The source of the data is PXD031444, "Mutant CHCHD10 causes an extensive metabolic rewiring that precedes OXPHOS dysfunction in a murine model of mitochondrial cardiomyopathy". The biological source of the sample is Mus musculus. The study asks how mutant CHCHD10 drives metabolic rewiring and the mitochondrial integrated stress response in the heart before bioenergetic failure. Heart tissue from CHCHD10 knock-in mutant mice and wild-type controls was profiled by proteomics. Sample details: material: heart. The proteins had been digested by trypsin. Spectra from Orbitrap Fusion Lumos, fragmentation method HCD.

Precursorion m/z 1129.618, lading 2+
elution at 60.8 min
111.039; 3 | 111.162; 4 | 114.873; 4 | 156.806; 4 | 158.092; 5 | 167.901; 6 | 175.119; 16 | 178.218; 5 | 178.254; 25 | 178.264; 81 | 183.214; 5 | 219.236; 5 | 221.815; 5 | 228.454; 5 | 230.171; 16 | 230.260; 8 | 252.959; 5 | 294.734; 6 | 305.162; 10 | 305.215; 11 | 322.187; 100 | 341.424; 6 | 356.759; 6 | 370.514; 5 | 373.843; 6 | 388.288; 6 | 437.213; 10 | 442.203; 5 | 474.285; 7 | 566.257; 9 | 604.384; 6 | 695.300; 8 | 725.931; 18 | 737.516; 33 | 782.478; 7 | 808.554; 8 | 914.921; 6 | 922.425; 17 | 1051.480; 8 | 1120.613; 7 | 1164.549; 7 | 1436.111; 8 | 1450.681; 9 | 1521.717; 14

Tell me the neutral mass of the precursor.
(m/z − 1.00728) × 2 = 2257.221 Da.

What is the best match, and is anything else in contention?
[TMTpro]-K[TMTpro]AGTQIENIEEDFR - very strong, 99%

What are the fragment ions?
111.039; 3 [unknown] | 111.162; 4 [unknown] | 114.873; 4 [unknown] | 156.806; 4 [unknown] | 158.092; 5 [y1-NH3] | 167.901; 6 [unknown] | 175.119; 16 [y1] | 178.218; 5 [unknown] | 178.254; 25 [unknown] | 178.264; 81 [unknown] | 183.214; 5 [unknown] | 219.236; 5 [unknown] | 221.815; 5 [unknown] | 228.454; 5 [unknown] | 230.171; 16 [unknown] | 230.260; 8 [unknown] | 252.959; 5 [unknown] | 294.734; 6 [unknown] | 305.162; 10 [y2-NH3] | 305.215; 11 [cleaved tag] | 322.187; 100 [y2] | 341.424; 6 [unknown] | 356.759; 6 [unknown] | 370.514; 5 [unknown] | 373.843; 6 [unknown] | 388.288; 6 [unknown] | 437.213; 10 [y3] | 442.203; 5 [unknown] | 474.285; 7 [unknown] | 566.257; 9 [y4] | 604.384; 6 [unknown] | 695.300; 8 [y5] | 725.931; 18 [b8++] | 737.516; 33 [b1] | 782.478; 7 [b9++] | 808.554; 8 [b2] | 914.921; 6 [unknown] | 922.425; 17 [y7] | 1051.480; 8 [unknown] | 1120.613; 7 [p-H2O++] | 1164.549; 7 [y9] | 1436.111; 8 [unknown] | 1450.681; 9 [y12] | 1521.717; 14 [y13]

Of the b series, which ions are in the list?
b1, b2, b8 and b9.

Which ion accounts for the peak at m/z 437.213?
That's y3 at m/z 437.213, in other words the last 3 residues (DFR), charge 1+.